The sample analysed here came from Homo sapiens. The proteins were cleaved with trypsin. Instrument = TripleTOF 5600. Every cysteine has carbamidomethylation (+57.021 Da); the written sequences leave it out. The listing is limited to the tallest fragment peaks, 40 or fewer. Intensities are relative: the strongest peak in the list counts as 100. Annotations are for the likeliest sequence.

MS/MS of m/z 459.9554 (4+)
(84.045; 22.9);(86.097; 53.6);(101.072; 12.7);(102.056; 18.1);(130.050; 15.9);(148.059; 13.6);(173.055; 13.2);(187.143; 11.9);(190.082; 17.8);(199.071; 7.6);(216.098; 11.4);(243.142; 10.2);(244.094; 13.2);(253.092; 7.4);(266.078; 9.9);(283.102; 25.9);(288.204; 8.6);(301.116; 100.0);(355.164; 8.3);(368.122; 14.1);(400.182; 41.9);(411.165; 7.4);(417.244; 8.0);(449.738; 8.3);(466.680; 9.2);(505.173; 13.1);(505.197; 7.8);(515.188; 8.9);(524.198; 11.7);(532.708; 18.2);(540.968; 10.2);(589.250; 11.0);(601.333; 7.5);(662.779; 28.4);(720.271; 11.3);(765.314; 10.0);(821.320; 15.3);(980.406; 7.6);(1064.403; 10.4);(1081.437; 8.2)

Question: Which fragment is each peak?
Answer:
ion	m/z
imm. E-H2O	84.05
imm. L/I	86.10
imm. E	102.06
y1-H2O	130.05
y1	148.06
b2	173.06
internal SQ	216.10
internal NE	244.09
internal HD	253.09
b3-H2O	283.10
b3	301.12
internal HDD	368.12
b4	400.18
y9-NH3^2+	532.71
y11^2+	662.78
y6	765.31
y8	980.41
y9	1081.44

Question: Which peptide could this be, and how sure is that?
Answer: DGQVINETSQHHDDLE (99%)